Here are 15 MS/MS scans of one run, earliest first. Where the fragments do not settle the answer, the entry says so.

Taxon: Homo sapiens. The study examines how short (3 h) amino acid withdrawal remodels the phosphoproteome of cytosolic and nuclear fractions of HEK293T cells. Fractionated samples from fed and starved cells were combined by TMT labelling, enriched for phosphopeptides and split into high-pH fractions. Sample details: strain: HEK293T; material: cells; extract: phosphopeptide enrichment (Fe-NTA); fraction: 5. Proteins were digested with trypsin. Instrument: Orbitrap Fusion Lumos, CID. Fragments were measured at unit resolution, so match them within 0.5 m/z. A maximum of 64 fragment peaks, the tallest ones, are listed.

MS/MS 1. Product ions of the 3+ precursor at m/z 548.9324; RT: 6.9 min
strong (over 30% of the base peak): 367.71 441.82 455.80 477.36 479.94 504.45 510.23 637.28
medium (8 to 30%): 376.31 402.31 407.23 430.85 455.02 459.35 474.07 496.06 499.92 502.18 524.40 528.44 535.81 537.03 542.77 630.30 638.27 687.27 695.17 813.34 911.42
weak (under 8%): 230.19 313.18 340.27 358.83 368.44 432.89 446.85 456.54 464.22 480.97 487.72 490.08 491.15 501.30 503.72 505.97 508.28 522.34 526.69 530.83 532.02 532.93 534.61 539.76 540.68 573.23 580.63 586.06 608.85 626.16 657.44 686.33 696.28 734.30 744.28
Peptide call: [+229.1629]-TGAGGGGGS[+79.9663]PC[+57.0215]TK[+229.1629]
Est. probability: 0.99
Runners-up: n/a
Theoretical neutral mass: 1643.7744 Da; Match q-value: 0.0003; Source protein: Homeobox protein Hox-D11 (HOXD11, P31277); Residues: 215-227; Taxon: Homo sapiens; Stretches of unproven order: T1-G5, G8-S9
Peak labels: 376.31 y1, 477.36 y2, 637.28 y3, 367.71 y4(2+), 479.94 y6(2+), 508.28 y7(2+), 537.03 y8(2+), 630.30 b6, 687.27 b7, 911.42 b9, 504.45 b10(2+), 402.31 y5-H3PO4(2+), 430.85 y6-H3PO4(2+), 608.85 y12-H3PO4(2+), 813.34 b9-H3PO4, 407.23 b9-H3PO4(2+), 455.80 b10-H3PO4(2+), 535.81 b11-H3PO4(2+), 459.35 b3 or y2-H2O, 638.27 y3 M+1

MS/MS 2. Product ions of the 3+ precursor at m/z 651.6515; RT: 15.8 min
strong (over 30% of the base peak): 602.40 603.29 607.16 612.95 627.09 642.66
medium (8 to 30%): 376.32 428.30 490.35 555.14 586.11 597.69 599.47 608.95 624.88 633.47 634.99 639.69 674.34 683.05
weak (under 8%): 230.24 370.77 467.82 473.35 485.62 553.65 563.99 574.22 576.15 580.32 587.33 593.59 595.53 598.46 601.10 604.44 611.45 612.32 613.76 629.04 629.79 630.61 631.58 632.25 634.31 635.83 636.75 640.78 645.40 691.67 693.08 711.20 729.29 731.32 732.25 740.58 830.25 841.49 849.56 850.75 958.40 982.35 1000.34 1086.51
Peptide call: [+229.1629]-GLNSQSS[+79.9663]DDHLNK[+229.1629]
Est. probability: 0.55
Runners-up: [+229.1629]-GLNSQS[+79.9663]SDDHLNK[+229.1629], 0.40
Positional isomers that this scan does not fully resolve.
Peak labels (top candidate): 376.32 y1, 490.35 y2, 428.30 y5(2+), 612.95 y8(2+), 729.29 b5, 607.16 b9(2+), 473.35 y2-NH3, 563.99 y8-H3PO4(2+), 627.09 b10-H3PO4(2+)

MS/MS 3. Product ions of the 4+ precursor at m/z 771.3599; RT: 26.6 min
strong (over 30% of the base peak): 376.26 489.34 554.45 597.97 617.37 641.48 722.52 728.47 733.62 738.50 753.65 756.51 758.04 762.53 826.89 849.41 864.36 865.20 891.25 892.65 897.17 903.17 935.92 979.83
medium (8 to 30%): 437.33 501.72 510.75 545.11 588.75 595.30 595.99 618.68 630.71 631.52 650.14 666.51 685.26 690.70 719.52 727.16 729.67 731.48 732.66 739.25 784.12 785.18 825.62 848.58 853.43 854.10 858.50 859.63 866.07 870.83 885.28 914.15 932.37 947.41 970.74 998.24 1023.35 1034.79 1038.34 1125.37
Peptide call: [+229.1629]-MAEESSSSSSSSS[+79.9663]PTAATSQQQQLK[+229.1629]
Est. probability: 0.30
Runners-up: [+229.1629]-MAEESSSS[+79.9663]SSSSSPTAATSQQQQLK[+229.1629], 0.10; [+229.1629]-MAEESSSSSS[+79.9663]SSSPTAATSQQQQLK[+229.1629], 0.10; [+229.1629]-MAEESSSSSSSS[+79.9663]SPTAATSQQQQLK[+229.1629], 0.10
Positional isomers that this scan does not fully resolve.
Peak labels (top candidate): 376.26 y1, 489.34 y2, 617.37 y3, 437.33 y5(2+), 666.51 y10(2+), 849.41 y13(2+), 892.65 y14(2+), 935.92 y15(2+), 979.83 y16(2+), 1023.35 y17(2+), 864.36 b6, 1038.34 b8, 1125.37 b9, 947.41 b17(2+), 998.24 b18(2+), 728.47 b13-H3PO4(2+) or y4-NH3

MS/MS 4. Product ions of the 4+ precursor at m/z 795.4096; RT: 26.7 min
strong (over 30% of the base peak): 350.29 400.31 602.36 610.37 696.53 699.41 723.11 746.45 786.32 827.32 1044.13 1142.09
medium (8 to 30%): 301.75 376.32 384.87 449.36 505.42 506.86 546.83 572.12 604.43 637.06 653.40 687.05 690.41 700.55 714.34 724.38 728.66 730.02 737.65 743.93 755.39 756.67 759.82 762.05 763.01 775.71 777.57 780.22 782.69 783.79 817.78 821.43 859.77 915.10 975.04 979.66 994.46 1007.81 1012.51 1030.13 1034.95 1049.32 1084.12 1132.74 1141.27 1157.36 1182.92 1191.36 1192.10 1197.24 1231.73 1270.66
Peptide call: [+229.1629]-EK[+229.1629]T[+79.9663]PSPK[+229.1629]EEDEEPESPPEK[+229.1629]
Est. probability: 0.40
Runners-up: [+229.1629]-EK[+229.1629]TPSPK[+229.1629]EEDEEPES[+79.9663]PPEK[+229.1629], 0.35; [+229.1629]-EK[+229.1629]TPS[+79.9663]PK[+229.1629]EEDEEPESPPEK[+229.1629], 0.20
Positional isomers that this scan does not fully resolve.
Source protein: Nuclear ubiquitous casein and cyclin-dependent kinase substrate 1 (NUCKS1, Q9H1E3); Residues: 200-218; Taxon: Homo sapiens
Peak labels (top candidate): 376.32 y1, 505.42 y2, 602.36 y3, 301.75 y3(2+), 699.41 y4, 350.29 y4(2+), 786.32 y5, 1012.51 y7, 506.86 y7(2+), 1270.66 y9, 994.46 b4, 1197.24 b14(2+), 400.31 b3-H3PO4(2+), 1034.95 b12-H3PO4(2+), 827.32 b16-H3PO4(3+) or b15(3+), 1132.74 b13(2+) or y16-H2O(2+), 700.55 y4 M+1

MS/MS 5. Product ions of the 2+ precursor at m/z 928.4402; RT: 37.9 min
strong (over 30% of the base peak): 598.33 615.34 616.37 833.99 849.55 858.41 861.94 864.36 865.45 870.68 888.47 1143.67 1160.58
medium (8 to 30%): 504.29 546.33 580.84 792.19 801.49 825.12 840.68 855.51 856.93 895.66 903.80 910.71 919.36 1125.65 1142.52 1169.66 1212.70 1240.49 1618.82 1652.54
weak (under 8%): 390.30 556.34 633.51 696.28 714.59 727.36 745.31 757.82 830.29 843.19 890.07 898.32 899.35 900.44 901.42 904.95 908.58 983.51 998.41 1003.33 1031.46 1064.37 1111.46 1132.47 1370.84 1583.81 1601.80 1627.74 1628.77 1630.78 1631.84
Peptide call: [+229.1629]-C[+57.0215]RS[+79.9663]PGMLEPLGSSR
Est. probability: 0.45
Runners-up: [+229.1629]-C[+57.0215]RSPGMLEPLGSS[+79.9663]R, 0.40; [+229.1629]-C[+57.0215]RSPGMLEPLGS[+79.9663]SR, 0.15
Positional isomers that this scan does not fully resolve.
Source protein: Serine/arginine repetitive matrix protein 2 (SRRM2, Q9UQ35); Residues: 2130-2143; Taxon: Homo sapiens
Peak labels (top candidate): 616.37 y6, 745.31 y7, 858.41 y8, 1143.67 y11, 390.30 b1, 546.33 b2, 998.41 b6, 1111.46 b7, 1240.49 b8, 598.33 y6-H2O, 727.36 y7-H2O, 1125.65 y11-H2O, 1212.70 y12-H3PO4, 615.34 b3-H3PO4, 696.28 b3-NH3, 849.55 b5-H2O, 900.44 b6-H3PO4, 1142.52 b8-H3PO4, 1583.81 b13-H3PO4, 792.19 b4-H2O or b13-H3PO4(2+), 919.36 parent-H2O(2+)

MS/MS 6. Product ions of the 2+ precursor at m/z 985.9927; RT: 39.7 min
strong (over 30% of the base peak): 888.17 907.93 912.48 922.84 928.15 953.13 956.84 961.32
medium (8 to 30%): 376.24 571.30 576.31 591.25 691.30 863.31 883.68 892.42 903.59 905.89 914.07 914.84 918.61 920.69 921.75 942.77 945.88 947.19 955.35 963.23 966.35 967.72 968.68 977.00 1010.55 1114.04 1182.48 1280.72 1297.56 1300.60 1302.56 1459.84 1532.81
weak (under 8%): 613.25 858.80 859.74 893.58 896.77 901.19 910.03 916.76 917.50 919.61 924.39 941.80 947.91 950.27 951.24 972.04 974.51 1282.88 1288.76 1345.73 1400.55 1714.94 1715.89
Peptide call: [+229.1629]-AINGPTSAS[+79.9663]GDDISK[+229.1629]
Est. probability: 0.35
Runners-up: [+229.1629]-AINGPTS[+79.9663]ASGDDISK[+229.1629], 0.30; [+229.1629]-AINGPT[+79.9663]SASGDDISK[+229.1629], 0.20
Positional isomers that this scan does not fully resolve.
Source protein: RNA-binding protein FXR1 (FXR1, P51114); Residues: 579-593; Taxon: Homo sapiens
Peak labels (top candidate): 376.24 y1, 576.31 y3, 691.30 y4, 863.31 y6, 1280.72 b11, 1288.76 y11-H3PO4, 1345.73 y12-H3PO4, 924.39 b8-NH3, 1010.55 b9-H3PO4, 1182.48 b11-H3PO4, 1297.56 b12-H3PO4, 977.00 parent-H2O(2+)

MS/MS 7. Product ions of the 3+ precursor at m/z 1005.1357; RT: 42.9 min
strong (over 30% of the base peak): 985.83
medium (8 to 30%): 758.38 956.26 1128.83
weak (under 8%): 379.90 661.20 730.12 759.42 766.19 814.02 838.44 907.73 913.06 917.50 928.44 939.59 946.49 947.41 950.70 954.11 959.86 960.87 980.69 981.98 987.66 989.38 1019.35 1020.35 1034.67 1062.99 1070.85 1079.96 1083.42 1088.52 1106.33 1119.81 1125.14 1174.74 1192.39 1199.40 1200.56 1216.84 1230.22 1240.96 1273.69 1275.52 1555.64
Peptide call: [+229.1629]-TGS[+79.9663]PGGPGVSGGS[+79.9663]PAGGAGGGSSGLPPSTK[+229.1629]
Est. probability: 0.65
Runners-up: [+229.1629]-TGS[+79.9663]PGGPGVS[+79.9663]GGSPAGGAGGGSSGLPPSTK[+229.1629], 0.15; [+229.1629]-T[+79.9663]GSPGGPGVSGGS[+79.9663]PAGGAGGGSSGLPPSTK[+229.1629], 0.05
Positional isomers that this scan does not fully resolve.
Source protein: Cytoplasmic dynein 1 light intermediate chain 1 (DYNC1LI1, Q9Y6G9); Residues: 456-485; Taxon: Homo sapiens
Peak labels (top candidate): 758.38 y5, 379.90 y5(2+), 1019.35 b9, 1555.64 b15, 956.26 b21(2+), 1128.83 b25(2+), 907.73 b21-H3PO4(2+), 1079.96 b25-H3PO4(2+), 759.42 y5 M+1, 1020.35 b9 M+1

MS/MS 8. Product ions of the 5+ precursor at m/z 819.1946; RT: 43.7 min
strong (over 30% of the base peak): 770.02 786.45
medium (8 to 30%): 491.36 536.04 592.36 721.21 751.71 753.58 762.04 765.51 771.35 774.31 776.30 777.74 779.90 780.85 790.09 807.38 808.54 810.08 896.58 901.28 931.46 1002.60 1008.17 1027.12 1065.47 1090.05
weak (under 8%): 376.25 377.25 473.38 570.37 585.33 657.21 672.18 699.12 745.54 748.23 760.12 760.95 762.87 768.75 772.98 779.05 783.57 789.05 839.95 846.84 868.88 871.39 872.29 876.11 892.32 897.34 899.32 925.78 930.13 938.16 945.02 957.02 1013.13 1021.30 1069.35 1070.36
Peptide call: [+229.1629]-NAVASVQNGPGGGPSSSSIGSASK[+229.1629]SDESS[+79.9663]TEETDK[+229.1629]
Est. probability: 0.15
Runners-up: [+229.1629]-NAVASVQNGPGGGPSSSSIGSASK[+229.1629]SDES[+79.9663]STEETDK[+229.1629], 0.15; [+229.1629]-NAVASVQNGPGGGPSSSSIGSASK[+229.1629]SDESST[+79.9663]EETDK[+229.1629], 0.10; [+229.1629]-NAVASVQNGPGGGPSSSSIGSASK[+229.1629]S[+79.9663]DESSTEETDK[+229.1629], 0.10
Positional isomers that this scan does not fully resolve.
Peak labels (top candidate): 376.25 y1, 491.36 y2, 592.36 y3, 721.21 y4, 1008.17 y26(3+), 1065.47 y28(3+), 585.33 b4, 771.35 b6, 762.04 b15(2+)

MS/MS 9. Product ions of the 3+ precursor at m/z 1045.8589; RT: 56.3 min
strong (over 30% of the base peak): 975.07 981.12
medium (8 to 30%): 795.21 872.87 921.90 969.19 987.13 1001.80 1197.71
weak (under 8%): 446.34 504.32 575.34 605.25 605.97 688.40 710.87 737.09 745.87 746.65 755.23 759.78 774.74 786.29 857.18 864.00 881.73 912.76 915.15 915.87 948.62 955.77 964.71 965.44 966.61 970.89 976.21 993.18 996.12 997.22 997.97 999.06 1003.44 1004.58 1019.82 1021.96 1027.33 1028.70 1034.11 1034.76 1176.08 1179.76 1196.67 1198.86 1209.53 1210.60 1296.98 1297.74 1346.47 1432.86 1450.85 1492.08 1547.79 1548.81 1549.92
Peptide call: [+229.1629]-TDSQSVRHS[+79.9663]PIAPSS[+79.9663]PSPQVLAQK[+229.1629]
Est. probability: 0.65
Runners-up: [+229.1629]-TDSQSVRHS[+79.9663]PIAPSSPS[+79.9663]PQVLAQK[+229.1629], 0.10; [+229.1629]-TDSQSVRHS[+79.9663]PIAPS[+79.9663]SPSPQVLAQK[+229.1629], 0.05
Positional isomers that this scan does not fully resolve.
Peak labels (top candidate): 504.32 y2, 575.34 y3, 688.40 y4, 1196.67 y9, 1450.85 y11, 1547.79 y12, 446.34 b2, 1003.44 b7, 795.21 b12(2+), 1209.53 b9-H3PO4, 605.25 b9-H3PO4(2+), 745.87 b12-H3PO4(2+), 921.90 b15-H3PO4(2+), 1004.58 b7 M+1

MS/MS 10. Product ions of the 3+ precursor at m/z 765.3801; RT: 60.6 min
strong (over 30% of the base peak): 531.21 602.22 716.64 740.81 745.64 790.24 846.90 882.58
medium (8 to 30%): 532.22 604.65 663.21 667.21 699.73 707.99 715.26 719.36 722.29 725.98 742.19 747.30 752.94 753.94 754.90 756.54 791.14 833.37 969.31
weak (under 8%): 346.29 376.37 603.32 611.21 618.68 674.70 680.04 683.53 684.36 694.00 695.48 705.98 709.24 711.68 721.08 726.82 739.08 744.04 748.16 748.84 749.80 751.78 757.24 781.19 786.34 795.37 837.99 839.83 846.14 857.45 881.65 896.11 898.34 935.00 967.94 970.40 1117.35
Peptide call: [+229.1629]-SGAS[+79.9663]GASAAPAASAAAALAPSATR
Est. probability: 0.40
Runners-up: [+229.1629]-SGASGAS[+79.9663]AAPAASAAAALAPSATR, 0.30; [+229.1629]-S[+79.9663]GASGASAAPAASAAAALAPSATR, 0.10
Positional isomers that this scan does not fully resolve.
Source protein: Centromere protein V (CENPV, Q7Z7K6); Residues: 18-41; Taxon: Homo sapiens
Peak labels (top candidate): 531.21 y5, 602.22 y6, 715.26 y7, 786.34 y8, 857.45 y9, 663.21 y15(2+), 898.34 b8, 969.31 b9, 604.65 b12(2+), 719.36 b15(2+), 754.90 b16(2+), 790.24 b17(2+), 846.90 b18(2+), 882.58 b19(2+), 722.29 b6-H2O, 745.64 b16-H2O(2+), 532.22 y5 M+1, 603.32 y6 M+1, 970.40 b9 M+1

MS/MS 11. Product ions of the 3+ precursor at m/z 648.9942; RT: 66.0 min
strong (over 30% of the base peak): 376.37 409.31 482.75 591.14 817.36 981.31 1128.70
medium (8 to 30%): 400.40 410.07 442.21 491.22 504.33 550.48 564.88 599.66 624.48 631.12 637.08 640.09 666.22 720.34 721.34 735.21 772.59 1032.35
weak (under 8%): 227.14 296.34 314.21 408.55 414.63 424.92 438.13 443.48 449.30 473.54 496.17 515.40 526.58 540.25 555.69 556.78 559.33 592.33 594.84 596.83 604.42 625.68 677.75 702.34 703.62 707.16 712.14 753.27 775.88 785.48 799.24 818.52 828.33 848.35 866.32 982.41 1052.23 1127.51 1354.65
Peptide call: [+229.1629]-TS[+79.9663]PASLDFPESQK[+229.1629]
Est. probability: 0.95
Runners-up: n/a
Theoretical neutral mass: 1943.9647 Da; Source protein: Chromosome alignment-maintaining phosphoprotein 1 (CHAMP1, Q96JM3); Residues: 458-470; Taxon: Homo sapiens; Stretches of unproven order: T1-A4
Peak labels: 376.37 y1, 504.33 y2, 591.14 y3, 296.34 y3(2+), 720.34 y4, 817.36 y5, 409.31 y5(2+), 482.75 y6(2+), 540.25 y7(2+), 596.83 y8(2+), 640.09 y9(2+), 666.22 b4, 753.27 b5, 866.32 b6, 981.31 b7, 491.22 b7(2+), 1128.70 b8, 564.88 b8(2+), 1354.65 b10, 677.75 b10(2+), 721.34 b11(2+), 785.48 b12(2+), 702.34 y4-H2O, 735.21 b5-H2O, 848.35 b6-H2O, 442.21 b7-H3PO4(2+), 555.69 b8-H2O(2+), 1127.51 b9-H3PO4, 592.33 y3 M+1, 818.52 y5 M+1, 982.41 b7 M+1

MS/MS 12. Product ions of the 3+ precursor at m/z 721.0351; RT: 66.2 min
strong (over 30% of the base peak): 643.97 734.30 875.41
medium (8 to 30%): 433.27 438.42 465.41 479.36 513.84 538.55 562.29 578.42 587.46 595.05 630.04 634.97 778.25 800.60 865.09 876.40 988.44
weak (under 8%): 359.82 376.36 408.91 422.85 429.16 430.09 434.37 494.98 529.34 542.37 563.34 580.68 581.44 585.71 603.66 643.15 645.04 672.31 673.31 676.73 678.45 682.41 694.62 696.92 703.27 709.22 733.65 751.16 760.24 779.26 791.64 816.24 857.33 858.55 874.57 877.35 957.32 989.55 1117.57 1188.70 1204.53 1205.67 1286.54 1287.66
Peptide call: [+229.1629]-RSS[+79.9663]GFISELPSEEGK[+229.1629]
Est. probability: 0.50
Runners-up: [+229.1629]-RS[+79.9663]SGFISELPSEEGK[+229.1629], 0.50
Positional isomers that this scan does not fully resolve.
Source protein: F-actin-uncapping protein LRRC16A (CARMIL1, Q5VZK9); Residues: 966-980; Taxon: Homo sapiens
Peak labels (top candidate): 433.27 y2, 562.29 y3, 778.25 y5, 875.41 y6, 438.42 y6(2+), 988.44 y7, 1117.57 y8, 1204.53 y9, 957.32 b6, 479.36 b6(2+), 587.46 b8(2+), 1286.54 b9, 643.97 b9(2+), 800.60 b12(2+), 865.09 b13(2+), 542.37 b3-H3PO4, 513.84 b7-H2O(2+), 538.55 b8-H3PO4(2+), 578.42 b8-H2O(2+), 595.05 b9-H3PO4(2+), 634.97 b9-H2O(2+), 434.37 y2 M+1, 563.34 y3 M+1, 779.26 y5 M+1, 876.40 y6 M+1, 989.55 y7 M+1, 1205.67 y9 M+1

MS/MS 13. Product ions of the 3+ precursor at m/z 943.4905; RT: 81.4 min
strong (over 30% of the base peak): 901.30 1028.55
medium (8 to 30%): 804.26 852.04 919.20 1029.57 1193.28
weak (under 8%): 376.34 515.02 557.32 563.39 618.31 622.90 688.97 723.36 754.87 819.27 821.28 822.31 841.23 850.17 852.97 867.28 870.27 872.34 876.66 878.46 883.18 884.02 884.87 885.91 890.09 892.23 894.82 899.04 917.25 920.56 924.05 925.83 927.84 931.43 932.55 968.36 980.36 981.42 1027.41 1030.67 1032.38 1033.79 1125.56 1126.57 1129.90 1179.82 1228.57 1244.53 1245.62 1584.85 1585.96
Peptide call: [+229.1629]-ELPPPPPAPPPPPAPS[+79.9663]PPPAPATSSR
Est. probability: 0.85
Runners-up: n/a
Theoretical neutral mass: 2827.4513 Da; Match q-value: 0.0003; Source protein: Histone-lysine N-methyltransferase 2B (KMT2B, Q9UMN6); Residues: 617-642; Taxon: Homo sapiens; Stretches of unproven order: E1-P5, P6-A8, P11-A14, P15-S16, P17-R26
Peak labels: 980.36 y10, 1244.53 y12, 622.90 y12(2+), 804.26 y16(2+), 901.30 y18(2+), 1033.79 y21(2+), 1028.55 b8, 1125.56 b9, 563.39 b9(2+), 1584.85 b14, 852.04 y18-H3PO4(2+), 981.42 y10 M+1, 1029.57 b8 M+1, 1126.57 b9 M+1, 1245.62 y12 M+1, 1585.96 b14 M+1

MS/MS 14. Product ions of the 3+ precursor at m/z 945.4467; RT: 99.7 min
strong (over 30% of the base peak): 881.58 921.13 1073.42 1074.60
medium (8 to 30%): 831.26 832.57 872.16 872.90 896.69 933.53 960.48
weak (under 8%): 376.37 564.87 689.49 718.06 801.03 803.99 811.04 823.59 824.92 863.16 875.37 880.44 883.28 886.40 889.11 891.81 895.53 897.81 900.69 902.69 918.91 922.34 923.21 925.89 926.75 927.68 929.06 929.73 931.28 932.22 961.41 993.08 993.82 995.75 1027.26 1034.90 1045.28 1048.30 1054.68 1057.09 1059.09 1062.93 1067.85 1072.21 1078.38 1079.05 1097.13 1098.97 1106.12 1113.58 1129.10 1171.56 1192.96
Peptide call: [+229.1629]-MELDLELPPGTGGS[+79.9663]PAEGGGSGGGGGLR
Est. probability: 0.60
Runners-up: [+229.1629]-MELDLELPPGTGGSPAEGGGS[+79.9663]GGGGGLR, 0.25
Positional isomers that this scan does not fully resolve.
Source protein: PPP2R1A-PPP2R2A-interacting phosphatase regulator 1 (PABIR1, Q96E09); Residues: 6-33; Taxon: Homo sapiens
Peak labels (top candidate): 564.87 y14(2+), 881.58 y21(2+), 1073.42 b7, 872.16 y21-H2O(2+), 831.26 y11 or b5, 832.57 y20(2+) or y21-H3PO4(2+), 960.48 b6 or y12, 1074.60 b7 M+1

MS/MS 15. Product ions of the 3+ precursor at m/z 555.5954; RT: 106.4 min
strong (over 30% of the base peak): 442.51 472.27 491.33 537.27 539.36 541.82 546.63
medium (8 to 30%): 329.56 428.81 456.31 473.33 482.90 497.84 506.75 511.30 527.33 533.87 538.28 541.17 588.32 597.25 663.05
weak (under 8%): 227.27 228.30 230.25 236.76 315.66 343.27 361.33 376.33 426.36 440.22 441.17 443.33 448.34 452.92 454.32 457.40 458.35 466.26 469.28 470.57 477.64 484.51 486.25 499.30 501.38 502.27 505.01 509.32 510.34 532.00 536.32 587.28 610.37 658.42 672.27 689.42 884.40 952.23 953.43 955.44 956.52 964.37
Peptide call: [+42.0106]-MS[+79.9663]PTPPLFSLPEAR
Est. probability: 0.70
Runners-up: [+42.0106]-MSPTPPLFS[+79.9663]LPEAR, 0.10; [+42.0106]-MSPT[+79.9663]PPLFSLPEAR, 0.05
Positional isomers that this scan does not fully resolve.
Source protein: THO complex subunit 1 (THOC1, Q96FV9); Residues: 1-14; Taxon: Homo sapiens
Peak labels (top candidate): 472.27 y4, 672.27 y6, 663.05 y12(2+), 539.36 b4, 541.17 b9(2+), 454.32 y4-H2O, 441.17 b4-H3PO4, 448.34 b8-H3PO4(2+), 588.32 b10-H2O(2+), 506.75 y9-NH3(2+) or y9-H2O(2+), 597.25 b10(2+) or b11-H3PO4(2+), 473.33 y4 M+1